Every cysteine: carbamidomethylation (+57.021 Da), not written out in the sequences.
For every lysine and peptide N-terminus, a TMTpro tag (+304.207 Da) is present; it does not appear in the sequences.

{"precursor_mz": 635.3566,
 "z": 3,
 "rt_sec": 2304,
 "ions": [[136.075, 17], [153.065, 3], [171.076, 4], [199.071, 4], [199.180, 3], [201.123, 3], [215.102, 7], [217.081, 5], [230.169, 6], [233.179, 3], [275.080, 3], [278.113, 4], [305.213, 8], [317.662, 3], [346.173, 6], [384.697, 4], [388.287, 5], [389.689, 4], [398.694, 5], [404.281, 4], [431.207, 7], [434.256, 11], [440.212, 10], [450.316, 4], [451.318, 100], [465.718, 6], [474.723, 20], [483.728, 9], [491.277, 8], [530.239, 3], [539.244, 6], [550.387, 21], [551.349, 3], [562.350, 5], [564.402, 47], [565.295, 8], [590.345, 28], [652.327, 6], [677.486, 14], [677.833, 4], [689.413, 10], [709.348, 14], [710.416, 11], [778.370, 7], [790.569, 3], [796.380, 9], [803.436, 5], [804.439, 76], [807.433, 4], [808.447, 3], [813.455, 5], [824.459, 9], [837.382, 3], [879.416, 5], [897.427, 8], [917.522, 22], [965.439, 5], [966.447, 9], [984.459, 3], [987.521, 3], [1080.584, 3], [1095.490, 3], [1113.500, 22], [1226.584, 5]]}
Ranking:
* EGVVDIYNCVK: 90%
PTMs: only the fixed ones; Chemical formula: C72[13C]14H140N16[15N]4O25S; Precursor mass error: +5.7 ppm; Explained intensity: 52%; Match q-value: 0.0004
Fragment ions:
451.318: y1
550.387: y2
710.416: y3
824.459: y4
987.521: y5
434.256: b1
491.277: b2
590.345: b3
689.413: b4
804.439: b5
917.522: b6
1080.584: b7
807.433: y4-NH3
562.350: a3
215.102: int. VD
275.080: int. NC
278.113: int. YN
136.075: imm Y
305.213: tag ion
Likely interfering peptide: EMSGSTSELLIK (3+, m/z 635.03): y2 564.402, b2 565.295, b3 652.327, y3 677.486, b4 709.348, y4 790.569, b5 796.380, b6 897.427, b7 984.459, b8 1113.500, b9 1226.584

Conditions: In terms of species, the sample is from Homo sapiens. The sample: material: Merkel cell carcinoma cells. Enzymatic digestion was performed using trypsin. Instrument = Orbitrap Eclipse; fragmentation = HCD.